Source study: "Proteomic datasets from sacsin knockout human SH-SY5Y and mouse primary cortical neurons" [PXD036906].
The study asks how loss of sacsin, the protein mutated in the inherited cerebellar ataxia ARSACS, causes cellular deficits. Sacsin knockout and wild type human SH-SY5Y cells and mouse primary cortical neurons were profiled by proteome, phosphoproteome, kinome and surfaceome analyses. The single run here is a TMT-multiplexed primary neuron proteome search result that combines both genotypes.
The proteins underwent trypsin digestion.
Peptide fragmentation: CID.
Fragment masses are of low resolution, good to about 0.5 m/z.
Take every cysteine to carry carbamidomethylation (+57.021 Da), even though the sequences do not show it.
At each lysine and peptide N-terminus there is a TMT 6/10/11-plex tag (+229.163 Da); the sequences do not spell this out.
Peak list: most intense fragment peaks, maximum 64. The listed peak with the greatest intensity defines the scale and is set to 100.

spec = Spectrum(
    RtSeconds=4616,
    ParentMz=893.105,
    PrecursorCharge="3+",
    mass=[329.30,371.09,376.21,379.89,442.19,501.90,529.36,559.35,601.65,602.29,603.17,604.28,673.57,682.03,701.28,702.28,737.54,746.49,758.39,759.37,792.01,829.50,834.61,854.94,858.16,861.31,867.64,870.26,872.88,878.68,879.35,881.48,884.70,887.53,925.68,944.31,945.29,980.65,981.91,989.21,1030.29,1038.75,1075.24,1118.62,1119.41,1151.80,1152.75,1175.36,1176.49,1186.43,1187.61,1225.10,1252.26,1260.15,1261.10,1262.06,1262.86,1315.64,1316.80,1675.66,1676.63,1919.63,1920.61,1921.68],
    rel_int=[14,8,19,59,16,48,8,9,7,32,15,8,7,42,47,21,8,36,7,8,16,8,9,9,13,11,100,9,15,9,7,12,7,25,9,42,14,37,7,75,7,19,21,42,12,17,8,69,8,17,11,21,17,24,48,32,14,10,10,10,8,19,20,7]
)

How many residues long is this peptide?
Number of residues: 19.

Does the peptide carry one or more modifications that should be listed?
No, nothing to report.

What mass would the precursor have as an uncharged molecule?
In daltons, 2676.293, from (m/z − 1.00728) × 3.

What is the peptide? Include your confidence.
VISGDQDLEENMDEDRPEK
ID confidence: 0.99

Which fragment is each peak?
376.21,y1
602.29,y3
758.39,y4
379.89,y4^2
501.90,y6^2
559.35,y7^2
682.03,y9^2
746.49,y10^2
867.64,y12^2
989.21,y14^2
1075.24,y16^2
1118.62,y17^2
1175.36,y18^2
329.30,b1
442.19,b2
529.36,b3
701.28,b5
944.31,b7
1186.43,b9
1315.64,b10
1675.66,b13
1919.63,b15
1038.75,b16^2
1151.80,b18^2
603.17,y3 isotope
702.28,b5 isotope
945.29,b7 isotope
1187.61,b9 isotope
1316.80,b10 isotope
1676.63,b13 isotope
1920.61,b15 isotope

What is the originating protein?
NudC domain-containing protein 1 (Nudcd1, Q6PIP5), residues 252 to 270.

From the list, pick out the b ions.
b1, b2, b3, b5, b7, b9, b10, b13, b15, b16 and b18.